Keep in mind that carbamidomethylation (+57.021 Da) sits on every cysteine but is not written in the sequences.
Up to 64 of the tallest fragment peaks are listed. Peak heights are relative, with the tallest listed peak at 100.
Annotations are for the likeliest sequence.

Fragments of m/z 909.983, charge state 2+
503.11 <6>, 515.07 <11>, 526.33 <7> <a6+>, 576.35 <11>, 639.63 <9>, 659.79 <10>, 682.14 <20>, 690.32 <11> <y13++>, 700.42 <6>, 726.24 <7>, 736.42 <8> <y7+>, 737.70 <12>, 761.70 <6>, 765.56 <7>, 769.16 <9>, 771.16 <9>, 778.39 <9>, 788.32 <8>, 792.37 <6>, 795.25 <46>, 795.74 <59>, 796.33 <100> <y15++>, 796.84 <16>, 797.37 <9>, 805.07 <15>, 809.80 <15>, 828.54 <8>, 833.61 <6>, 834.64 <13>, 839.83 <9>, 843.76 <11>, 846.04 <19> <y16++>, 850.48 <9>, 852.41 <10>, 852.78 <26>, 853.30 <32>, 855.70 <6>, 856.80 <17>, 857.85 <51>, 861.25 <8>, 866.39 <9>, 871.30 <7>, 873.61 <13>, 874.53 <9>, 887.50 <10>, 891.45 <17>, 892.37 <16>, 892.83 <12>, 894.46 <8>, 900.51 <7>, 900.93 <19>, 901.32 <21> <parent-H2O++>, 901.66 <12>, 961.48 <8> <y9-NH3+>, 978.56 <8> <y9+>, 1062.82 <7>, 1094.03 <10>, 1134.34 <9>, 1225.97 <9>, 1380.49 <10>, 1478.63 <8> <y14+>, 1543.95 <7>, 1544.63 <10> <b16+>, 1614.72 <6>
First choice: AGVIVNASENKSSSAEKK, 90%
Theoretical neutral mass: 1817.9483 Da
Matched intensity: 22%
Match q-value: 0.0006

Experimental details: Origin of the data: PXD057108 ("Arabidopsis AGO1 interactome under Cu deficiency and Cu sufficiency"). The sample was prepared from Arabidopsis thaliana. Conditions of this sample: strain: Col-0; material: seedlings; time: 12 days growth; extract: Strep-Tactin affinity purification of TST-AGO1 complexes. Cleaved with trypsin. Note that the data were acquired on Orbitrap Fusion with CID fragmentation. MS2 resolution: low (0.5 m/z tolerance).